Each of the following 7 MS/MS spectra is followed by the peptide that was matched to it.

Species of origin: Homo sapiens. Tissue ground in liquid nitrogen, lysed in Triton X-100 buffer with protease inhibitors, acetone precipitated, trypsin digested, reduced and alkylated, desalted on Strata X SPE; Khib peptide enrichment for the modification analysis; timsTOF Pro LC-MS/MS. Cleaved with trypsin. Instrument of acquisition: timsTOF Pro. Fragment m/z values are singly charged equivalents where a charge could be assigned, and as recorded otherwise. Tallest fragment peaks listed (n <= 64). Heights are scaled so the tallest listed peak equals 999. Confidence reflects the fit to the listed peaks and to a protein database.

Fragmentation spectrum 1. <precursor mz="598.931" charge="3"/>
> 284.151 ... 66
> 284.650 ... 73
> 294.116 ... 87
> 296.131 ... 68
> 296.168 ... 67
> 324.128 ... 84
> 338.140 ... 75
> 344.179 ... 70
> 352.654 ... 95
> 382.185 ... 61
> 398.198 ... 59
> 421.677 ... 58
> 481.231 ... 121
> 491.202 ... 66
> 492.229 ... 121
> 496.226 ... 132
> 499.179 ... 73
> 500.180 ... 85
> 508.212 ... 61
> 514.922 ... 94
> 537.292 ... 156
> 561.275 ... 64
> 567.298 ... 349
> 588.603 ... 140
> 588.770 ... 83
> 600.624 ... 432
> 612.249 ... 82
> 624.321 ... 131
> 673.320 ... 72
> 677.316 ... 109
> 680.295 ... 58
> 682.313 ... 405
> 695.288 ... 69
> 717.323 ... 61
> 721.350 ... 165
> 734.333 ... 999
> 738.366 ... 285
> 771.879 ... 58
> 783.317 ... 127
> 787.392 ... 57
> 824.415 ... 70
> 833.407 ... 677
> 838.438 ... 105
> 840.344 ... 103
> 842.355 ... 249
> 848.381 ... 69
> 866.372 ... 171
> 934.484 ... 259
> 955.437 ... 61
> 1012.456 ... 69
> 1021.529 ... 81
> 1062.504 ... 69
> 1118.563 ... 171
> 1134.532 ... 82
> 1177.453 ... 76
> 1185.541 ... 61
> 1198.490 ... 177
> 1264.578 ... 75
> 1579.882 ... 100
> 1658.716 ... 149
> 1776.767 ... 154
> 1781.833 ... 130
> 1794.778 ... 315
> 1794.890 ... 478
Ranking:
#1 HSGGC[+57.0215]LNGGLC[+57.0215]DPHTGR, probability 0.90
Molecular formula: C70H111N27O25S2
Organism: Homo sapiens
Ions assigned:
567.298 → y5
1794.778 → p
842.355 → y7
783.317 → b8
840.344 → b9
612.249 → b6
499.179 → b5
1012.456 → y9
284.151 → y5²⁺
955.437 → y8
421.677 → y7²⁺

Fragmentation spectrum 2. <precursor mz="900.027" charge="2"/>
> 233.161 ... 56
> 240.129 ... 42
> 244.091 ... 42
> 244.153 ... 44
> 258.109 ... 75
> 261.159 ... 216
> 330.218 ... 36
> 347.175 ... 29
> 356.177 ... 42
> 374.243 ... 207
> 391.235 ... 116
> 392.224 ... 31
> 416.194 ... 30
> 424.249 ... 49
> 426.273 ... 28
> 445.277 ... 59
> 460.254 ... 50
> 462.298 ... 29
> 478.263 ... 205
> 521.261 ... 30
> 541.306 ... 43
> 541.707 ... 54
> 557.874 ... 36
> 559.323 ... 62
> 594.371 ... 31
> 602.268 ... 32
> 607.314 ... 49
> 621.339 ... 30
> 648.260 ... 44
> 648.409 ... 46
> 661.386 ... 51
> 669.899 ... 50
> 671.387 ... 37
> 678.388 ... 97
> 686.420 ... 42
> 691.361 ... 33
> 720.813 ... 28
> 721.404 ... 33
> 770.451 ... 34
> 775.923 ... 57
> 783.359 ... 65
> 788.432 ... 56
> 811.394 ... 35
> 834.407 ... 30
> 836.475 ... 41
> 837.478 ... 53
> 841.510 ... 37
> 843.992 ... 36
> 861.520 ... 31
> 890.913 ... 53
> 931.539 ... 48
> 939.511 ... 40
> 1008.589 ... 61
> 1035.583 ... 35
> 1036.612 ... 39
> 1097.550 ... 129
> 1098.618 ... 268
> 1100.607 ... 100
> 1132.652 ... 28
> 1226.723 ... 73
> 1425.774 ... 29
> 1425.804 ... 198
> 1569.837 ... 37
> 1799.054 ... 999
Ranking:
#1 IFLAQKPAPLLESPFK, probability 0.99
Molecular formula: C88H139N19O21
Organism: Homo sapiens
Ions assigned:
1098.618 → y10
261.159 → b2
374.243 → b3
478.263 → y4
1425.804 → y13
391.235 → y3
1226.723 → y11
445.277 → b4
233.161 → a2
661.386 → b12²⁺
460.254 → y4-H2O
607.314 → y5
541.306 → y10-NH3²⁺

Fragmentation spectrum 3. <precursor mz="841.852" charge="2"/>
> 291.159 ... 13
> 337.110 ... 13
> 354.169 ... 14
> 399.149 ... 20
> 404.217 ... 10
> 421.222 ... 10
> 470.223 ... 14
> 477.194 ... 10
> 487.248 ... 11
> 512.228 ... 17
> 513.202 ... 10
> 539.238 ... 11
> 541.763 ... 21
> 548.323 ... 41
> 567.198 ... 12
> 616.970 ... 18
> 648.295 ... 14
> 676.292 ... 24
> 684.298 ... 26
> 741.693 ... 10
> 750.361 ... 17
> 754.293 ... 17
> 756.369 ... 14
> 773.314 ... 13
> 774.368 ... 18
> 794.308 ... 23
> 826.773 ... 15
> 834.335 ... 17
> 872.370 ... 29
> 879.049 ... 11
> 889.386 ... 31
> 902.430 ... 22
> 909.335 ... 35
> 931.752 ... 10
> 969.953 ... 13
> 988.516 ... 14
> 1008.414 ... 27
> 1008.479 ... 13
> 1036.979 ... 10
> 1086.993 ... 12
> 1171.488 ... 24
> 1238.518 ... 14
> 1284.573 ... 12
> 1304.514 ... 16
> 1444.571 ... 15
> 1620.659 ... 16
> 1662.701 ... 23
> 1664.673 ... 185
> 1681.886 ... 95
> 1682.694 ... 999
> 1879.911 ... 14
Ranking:
#1 HTC[+57.0215]IYVDEC[+57.0215]SENR, probability 0.90
Molecular formula: C67H103N21O26S2
Organism: Homo sapiens
Ions assigned:
1682.694 → p
909.335 → y7
889.386 → b7
1008.414 → y8
1171.488 → y9
794.308 → y6
399.149 → b3
774.368 → b6
512.228 → b4
1444.571 → y11
773.314 → y12²⁺
1284.573 → y10

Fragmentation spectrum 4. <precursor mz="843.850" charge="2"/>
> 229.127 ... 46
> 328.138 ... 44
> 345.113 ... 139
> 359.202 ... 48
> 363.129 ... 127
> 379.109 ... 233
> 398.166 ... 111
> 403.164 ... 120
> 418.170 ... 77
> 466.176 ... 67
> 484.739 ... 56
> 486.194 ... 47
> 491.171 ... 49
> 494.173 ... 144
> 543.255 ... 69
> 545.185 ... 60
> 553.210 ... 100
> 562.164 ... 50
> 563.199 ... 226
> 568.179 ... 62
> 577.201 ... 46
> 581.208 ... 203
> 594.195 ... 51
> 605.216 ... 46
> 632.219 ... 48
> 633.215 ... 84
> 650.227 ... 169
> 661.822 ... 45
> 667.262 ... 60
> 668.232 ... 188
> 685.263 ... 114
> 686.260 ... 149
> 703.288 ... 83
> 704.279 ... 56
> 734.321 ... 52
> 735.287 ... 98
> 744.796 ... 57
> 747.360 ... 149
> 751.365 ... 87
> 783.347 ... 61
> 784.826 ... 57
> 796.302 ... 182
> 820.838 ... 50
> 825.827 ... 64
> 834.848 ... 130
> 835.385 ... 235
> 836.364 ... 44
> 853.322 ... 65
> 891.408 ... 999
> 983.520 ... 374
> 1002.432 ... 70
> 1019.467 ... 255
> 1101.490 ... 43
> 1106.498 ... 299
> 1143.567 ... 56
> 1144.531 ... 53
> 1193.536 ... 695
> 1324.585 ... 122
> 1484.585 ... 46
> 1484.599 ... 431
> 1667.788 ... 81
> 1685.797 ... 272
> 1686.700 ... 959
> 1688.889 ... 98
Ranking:
#1 TTC[+57.0215]MSSQGSDDEQIK, probability 0.99
Molecular formula: C64H107N19O30S2
Organism: Homo sapiens
Ions assigned:
891.408 → y8
1686.700 → p
1193.536 → y11
1484.599 → y13
1106.498 → y10
1019.467 → y9
379.109 → int(C[+57.0215]MS)
563.199 → b5-H2O
581.208 → b5
668.232 → b6
796.302 → b7
650.227 → b6-H2O
747.360 → y6
494.173 → b4
834.848 → p-H2O²⁺
363.129 → b3
1324.585 → y12
553.210 → a5
1002.432 → y9-NH3
853.322 → b8
784.826 → y14-NH3²⁺

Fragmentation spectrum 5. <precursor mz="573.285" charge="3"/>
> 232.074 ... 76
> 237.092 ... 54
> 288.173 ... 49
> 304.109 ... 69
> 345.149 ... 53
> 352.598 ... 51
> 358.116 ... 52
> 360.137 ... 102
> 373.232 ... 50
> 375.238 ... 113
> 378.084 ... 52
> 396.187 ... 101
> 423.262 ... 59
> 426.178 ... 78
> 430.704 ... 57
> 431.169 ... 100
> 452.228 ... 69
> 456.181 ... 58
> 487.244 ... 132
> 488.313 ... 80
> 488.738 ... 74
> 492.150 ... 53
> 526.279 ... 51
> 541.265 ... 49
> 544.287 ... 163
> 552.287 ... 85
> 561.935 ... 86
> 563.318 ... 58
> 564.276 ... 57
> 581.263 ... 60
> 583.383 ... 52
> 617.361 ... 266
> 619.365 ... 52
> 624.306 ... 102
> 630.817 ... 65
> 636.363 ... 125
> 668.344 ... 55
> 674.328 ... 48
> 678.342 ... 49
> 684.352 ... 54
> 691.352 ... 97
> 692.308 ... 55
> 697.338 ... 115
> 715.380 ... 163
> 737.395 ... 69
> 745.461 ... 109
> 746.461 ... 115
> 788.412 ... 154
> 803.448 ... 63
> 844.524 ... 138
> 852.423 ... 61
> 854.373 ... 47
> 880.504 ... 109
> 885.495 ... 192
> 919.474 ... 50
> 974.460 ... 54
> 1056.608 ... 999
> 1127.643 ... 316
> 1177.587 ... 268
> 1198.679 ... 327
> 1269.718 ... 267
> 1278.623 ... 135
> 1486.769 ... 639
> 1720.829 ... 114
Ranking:
#1 AC[+57.0215]GC[+57.0215]AAAPDVKELLSR, probability 0.99
Molecular formula: C70H120N22O24S2
Organism: Homo sapiens
Ions assigned:
1056.608 → y9
1486.769 → y14
1198.679 → y11
1127.643 → y10
1269.718 → y12
617.361 → y5
715.380 → y13²⁺
844.524 → y7
375.238 → y3
745.461 → y6
232.074 → b2
373.232 → y6²⁺

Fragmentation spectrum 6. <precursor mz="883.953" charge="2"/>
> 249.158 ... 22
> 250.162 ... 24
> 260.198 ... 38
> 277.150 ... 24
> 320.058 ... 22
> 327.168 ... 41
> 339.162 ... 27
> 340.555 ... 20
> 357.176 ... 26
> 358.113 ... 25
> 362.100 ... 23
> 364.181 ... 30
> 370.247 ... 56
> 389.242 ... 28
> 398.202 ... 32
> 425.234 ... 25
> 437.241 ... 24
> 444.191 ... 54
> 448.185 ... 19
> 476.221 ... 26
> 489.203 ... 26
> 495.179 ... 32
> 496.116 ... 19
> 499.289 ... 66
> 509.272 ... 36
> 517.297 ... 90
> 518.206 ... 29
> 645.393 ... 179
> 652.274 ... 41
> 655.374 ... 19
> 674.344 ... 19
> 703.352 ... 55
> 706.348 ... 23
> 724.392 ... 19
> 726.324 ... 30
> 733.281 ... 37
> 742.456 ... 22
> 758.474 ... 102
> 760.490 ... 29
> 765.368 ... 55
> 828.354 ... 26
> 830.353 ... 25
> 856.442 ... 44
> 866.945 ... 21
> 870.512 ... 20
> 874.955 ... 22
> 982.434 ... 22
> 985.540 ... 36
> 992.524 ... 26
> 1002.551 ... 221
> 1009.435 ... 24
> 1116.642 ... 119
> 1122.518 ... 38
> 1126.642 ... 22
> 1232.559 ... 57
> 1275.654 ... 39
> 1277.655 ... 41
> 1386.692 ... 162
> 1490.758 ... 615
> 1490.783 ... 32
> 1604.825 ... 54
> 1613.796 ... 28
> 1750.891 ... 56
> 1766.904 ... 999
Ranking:
#1 YISQC[+57.0215]IDEIKQELK, probability 0.99
Molecular formula: C77H127N19O26S
Organism: Homo sapiens
Ions assigned:
1766.904 → p
1490.758 → y12
1002.551 → y8
645.393 → y5
1386.692 → y11-NH3
758.474 → y6
517.297 → y4
499.289 → y4-H2O
370.247 → int(IKQ)
765.368 → b6
652.274 → b5
1275.654 → y10
1122.518 → b9
260.198 → y2
364.181 → b3
389.242 → y3
277.150 → b2
1009.435 → b8
874.955 → p-H2O²⁺
249.158 → a2

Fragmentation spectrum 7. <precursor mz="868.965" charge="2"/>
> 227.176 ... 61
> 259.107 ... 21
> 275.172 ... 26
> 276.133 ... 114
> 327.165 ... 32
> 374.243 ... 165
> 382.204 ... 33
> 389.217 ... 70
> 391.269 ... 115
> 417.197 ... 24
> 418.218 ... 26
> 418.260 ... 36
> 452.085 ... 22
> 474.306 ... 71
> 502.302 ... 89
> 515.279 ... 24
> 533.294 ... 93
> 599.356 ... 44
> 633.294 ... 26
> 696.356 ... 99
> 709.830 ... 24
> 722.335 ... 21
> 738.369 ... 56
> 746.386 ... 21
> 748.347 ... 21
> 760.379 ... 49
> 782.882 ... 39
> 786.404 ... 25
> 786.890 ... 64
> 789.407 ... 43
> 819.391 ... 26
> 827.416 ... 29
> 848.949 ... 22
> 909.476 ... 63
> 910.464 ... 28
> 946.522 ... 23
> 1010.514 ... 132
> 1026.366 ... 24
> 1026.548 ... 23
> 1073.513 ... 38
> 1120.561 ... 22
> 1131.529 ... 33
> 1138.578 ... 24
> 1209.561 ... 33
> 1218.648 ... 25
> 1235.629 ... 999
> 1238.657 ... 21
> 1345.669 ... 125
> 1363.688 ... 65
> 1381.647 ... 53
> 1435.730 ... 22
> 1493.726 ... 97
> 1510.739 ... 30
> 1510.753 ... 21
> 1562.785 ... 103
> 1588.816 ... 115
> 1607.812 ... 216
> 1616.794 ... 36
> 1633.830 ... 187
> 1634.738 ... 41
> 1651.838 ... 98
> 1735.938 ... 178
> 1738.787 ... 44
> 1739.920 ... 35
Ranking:
#1 ILFQPQTNVYDSLAK, probability 0.99
Molecular formula: C80H125N19O24
Organism: Homo sapiens
Ions assigned:
1235.629 → y11
374.243 → b3
1010.514 → y9
1345.669 → y12-H2O
276.133 → int(FQ)
696.356 → y6
1493.726 → y13-NH3
533.294 → y5
502.302 → b4
474.306 → a4
389.217 → int(LFQ)
1363.688 → y12
909.476 → y8
227.176 → b2
599.356 → b5
327.165 → int(PQT)
1138.578 → y10
515.279 → y5-H2O
1120.561 → y10-H2O
1510.753 → y13